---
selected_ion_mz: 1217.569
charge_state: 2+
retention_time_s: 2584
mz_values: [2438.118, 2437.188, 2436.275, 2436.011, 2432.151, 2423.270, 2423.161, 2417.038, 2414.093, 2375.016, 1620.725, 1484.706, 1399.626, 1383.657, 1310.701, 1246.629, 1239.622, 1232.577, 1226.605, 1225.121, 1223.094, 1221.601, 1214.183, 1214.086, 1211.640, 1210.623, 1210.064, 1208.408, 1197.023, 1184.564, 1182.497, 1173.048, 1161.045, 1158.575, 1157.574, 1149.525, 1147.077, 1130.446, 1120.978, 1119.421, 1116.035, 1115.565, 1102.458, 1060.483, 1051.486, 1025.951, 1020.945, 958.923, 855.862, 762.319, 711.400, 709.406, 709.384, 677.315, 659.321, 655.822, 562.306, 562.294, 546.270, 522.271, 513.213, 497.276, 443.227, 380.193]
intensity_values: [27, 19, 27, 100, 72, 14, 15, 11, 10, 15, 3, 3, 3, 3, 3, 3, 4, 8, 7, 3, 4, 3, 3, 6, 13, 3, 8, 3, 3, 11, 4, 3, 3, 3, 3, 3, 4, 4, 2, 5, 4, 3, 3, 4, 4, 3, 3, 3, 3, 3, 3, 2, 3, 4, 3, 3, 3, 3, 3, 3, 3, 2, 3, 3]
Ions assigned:
* 709.384 = y6
* 1239.622 = y11
* 1383.657 = y13
* 1484.706 = y14
* 1060.483 = y20^2+
* 443.227 = b4
* 677.315 = b6
* 1051.486 = b10
* 1221.601 = y11-H2O
* 659.321 = b6-H2O
First choice: NTVQFSN(+0.98)GTTGSSNPTMSFTLNK
Match probability: 85%
Other possibilities: -
Modified residues: deamidation on N7 | Chemical formula: C102H160N28O39S | Calculated mass: 2433.1118 Da | Intensity explained: 7% | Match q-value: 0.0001 | Protein match: Gliding motility protein (D1632_17910, A0A3M7L619) | Position in protein: 171-193 | Order taken from the database: N1-V3, F5-S6, N7-T9, G11-S12, S13-M17, S18-K23

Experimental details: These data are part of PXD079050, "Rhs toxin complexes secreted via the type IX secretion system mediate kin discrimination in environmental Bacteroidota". The sample is from Chryseobacterium nematophagum. The sample: material: culture supernatant (secreted proteins); genotype: wild type; time: overnight culture; extract: TCA precipitation. Enzymatic digestion was performed using trypsin. The mass spectrometer used for acquisition was timsTOF HT.